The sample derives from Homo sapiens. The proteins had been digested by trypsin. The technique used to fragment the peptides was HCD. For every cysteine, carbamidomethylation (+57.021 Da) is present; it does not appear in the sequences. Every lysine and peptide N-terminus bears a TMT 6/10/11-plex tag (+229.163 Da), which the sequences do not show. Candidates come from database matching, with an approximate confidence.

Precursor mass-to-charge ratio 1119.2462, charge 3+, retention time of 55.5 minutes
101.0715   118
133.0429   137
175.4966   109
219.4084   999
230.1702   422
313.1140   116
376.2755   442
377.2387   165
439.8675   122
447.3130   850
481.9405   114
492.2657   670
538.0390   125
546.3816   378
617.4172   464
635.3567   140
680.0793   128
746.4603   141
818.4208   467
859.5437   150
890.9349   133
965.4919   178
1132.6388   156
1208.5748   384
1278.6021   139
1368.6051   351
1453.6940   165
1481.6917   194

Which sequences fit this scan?
FDPTQFQDCIIQGLTETGTDLEAVAK
Match confidence: 0.99

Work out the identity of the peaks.
- y1 +K, 376.2755
- y2 +A, 447.3130
- y3 +V, 546.3816
- y4 +A, 617.4172
- y5 +E, 746.4603
- y6 +L, 859.5437
- y9 +GTD, 1132.6388
- b1 +F, 377.2387
- b2 +D, 492.2657
- b5 +PTQ, 818.4208
- b6 +F, 965.4919
- b8 +QD, 1208.5748
- b9 +C, 1368.6051
- b10 +I, 1481.6917
- a10, 1453.6940
- Imm-Q, 101.0715
- Imm-C(cam), 133.0429
- tag ion, 230.1702

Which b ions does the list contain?
b1, b2, b5, b6, b8, b9 and b10.

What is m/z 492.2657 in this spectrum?
m/z 492.2657 corresponds to b2, i.e. the first 2 residues (FD), charge 1+.

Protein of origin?
eIF5-mimic protein 2 (BZW1, Q7L1Q6), residues 27 to 52.